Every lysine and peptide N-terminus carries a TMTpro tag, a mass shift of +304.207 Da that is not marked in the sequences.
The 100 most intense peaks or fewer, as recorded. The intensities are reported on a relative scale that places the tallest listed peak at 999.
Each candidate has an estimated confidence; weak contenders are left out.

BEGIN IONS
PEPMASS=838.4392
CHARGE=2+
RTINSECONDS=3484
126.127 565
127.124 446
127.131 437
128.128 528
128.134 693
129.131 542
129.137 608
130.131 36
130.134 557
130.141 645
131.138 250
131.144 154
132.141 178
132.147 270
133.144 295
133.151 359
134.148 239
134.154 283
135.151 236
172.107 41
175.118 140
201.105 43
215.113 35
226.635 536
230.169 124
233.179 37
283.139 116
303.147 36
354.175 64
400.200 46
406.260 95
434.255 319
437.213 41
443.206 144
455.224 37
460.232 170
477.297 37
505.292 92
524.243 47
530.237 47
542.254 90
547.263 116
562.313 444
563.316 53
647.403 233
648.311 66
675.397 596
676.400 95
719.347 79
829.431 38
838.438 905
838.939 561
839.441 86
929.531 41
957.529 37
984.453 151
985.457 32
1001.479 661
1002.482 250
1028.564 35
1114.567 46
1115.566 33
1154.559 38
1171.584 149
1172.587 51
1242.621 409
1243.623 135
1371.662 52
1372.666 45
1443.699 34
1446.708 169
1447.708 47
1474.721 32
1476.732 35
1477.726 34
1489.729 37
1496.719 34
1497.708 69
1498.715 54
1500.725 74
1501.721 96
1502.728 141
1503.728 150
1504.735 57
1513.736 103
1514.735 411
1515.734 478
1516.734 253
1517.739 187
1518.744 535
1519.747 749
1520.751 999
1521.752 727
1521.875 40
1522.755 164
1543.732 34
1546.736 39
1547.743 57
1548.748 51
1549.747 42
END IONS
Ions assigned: y1 = 175.118; y4 = 460.232; y5 = 547.263; y6 = 648.311; y7 = 719.347; y10 = 1001.479; y11 = 1114.567; y12 = 1171.584; y13 = 1242.621; b1 = 434.255; b2 = 505.292; b3 = 562.313; b4 = 675.397; b7 = 957.529; b8 = 1028.564; y2-17 = 215.113; y4-17 = 443.206; y5-17 = 530.237; y10-17 = 984.453; y12-17 = 1154.559; a1 = 406.260; a2 = 477.297; a4 = 647.403; a7 = 929.531; precursor-18(2+) = 829.431; precursor(2+) = 838.438; internal PGQ = 283.139; internal PGQA = 354.175; internal PGQAT = 455.224; internal PGQATS = 542.254; tag reporter = 126.127; tag reporter = 127.124; tag reporter = 127.131; tag reporter = 128.128; tag reporter = 128.134; tag reporter = 129.131; tag reporter = 129.137; tag reporter = 130.131; tag reporter = 130.134; tag reporter = 130.141; tag reporter = 131.138; tag reporter = 131.144; tag reporter = 132.141; tag reporter = 132.147; tag reporter = 133.144; tag reporter = 133.151; tag reporter = 134.148; tag reporter = 134.154; tag reporter = 135.151; b3 iso1 = 563.316; b4 iso1 = 676.400; precursor(2+) iso1 = 838.939; precursor(2+) iso2 = 839.441; y10-17 iso1 = 985.457; y10 iso1 = 1002.482; y11 iso1 = 1115.566; y12 iso1 = 1172.587; y13 iso1 = 1243.623
Putative peptide: EAGLPGQATSPMGR
Match confidence: 99%
Molecular formula: C64[13C]7H119N19[15N]2O23S | Monoisotopic mass: 1674.8684 Da | Precursor mass error: -2.7 ppm | Matched intensity: 67% | Cleavages seen: 9 of 13 | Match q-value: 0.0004 | Source protein: Atypical kinase COQ8A, mitochondrial (Coq8a, Q60936) | Protein's organism: Mus musculus | Observed mass: 1674.864 Da | Stretches of unproven order: P5-Q7, P11-G13

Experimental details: The sample derives from Mus musculus. The study examines how protein solubility changes in mouse soleus muscle during aging, profiling soluble and insoluble (insolubilome) protein fractions. Samples were multiplexed with 18-plex TMT, so each run holds a mix of conditions; the runs are basic pH reverse phase fractions of one TMT mix. Sample conditions: run type: fraction series; material: soleus muscle; fraction: 54. Enzyme used for proteolysis: trypsin. Fragmentation was carried out by HCD, with Orbitrap Exploris 480 as the instrument.